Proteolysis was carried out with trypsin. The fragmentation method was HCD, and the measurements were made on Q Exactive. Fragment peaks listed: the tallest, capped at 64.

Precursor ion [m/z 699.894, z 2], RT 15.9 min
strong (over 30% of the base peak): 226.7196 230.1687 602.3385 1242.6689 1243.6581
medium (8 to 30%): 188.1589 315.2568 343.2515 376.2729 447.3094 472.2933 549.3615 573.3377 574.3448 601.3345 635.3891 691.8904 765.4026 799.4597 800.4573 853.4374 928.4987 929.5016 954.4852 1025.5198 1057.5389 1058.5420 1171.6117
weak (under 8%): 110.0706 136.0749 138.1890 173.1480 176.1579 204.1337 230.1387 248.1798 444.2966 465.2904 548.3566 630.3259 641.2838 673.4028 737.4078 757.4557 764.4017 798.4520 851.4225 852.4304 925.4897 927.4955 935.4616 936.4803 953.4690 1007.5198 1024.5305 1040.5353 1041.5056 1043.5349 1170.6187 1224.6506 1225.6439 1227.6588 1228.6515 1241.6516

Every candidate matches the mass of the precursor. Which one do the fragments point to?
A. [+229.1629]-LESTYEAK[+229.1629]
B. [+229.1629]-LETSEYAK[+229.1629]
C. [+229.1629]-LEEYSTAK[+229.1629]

C, which is [+229.1629]-LEEYSTAK[+229.1629].

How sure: 99%
Fragment annotation: 376.2729 (y1); 447.3094 (y2); 548.3566 (y3); 635.3891 (y4); 798.4520 (y5); 927.4955 (y6); 343.2515 (b1); 472.2933 (b2); 601.3345 (b3); 764.4017 (b4); 851.4225 (b5); 315.2568 (a1); 444.2966 (a2); 573.3377 (a3); 136.0749 (immonium Y); 230.1687 (intact tag)